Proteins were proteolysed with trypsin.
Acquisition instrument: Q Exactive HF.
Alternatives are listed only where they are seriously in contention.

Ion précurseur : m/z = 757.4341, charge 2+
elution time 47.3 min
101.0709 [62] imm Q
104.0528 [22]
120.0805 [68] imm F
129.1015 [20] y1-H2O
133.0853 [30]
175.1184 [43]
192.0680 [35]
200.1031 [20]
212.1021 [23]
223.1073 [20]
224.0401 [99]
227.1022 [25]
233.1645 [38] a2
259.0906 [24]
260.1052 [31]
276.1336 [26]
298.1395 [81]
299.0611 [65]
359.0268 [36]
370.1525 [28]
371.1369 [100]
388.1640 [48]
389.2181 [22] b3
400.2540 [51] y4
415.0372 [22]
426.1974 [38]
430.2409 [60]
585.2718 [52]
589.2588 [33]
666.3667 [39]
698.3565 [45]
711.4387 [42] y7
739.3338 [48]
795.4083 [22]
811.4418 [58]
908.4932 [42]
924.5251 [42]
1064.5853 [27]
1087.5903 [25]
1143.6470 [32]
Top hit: FIQVDSLPLTPVGK
Confidence in the match: 60%
Neutral mass: 1512.854 Da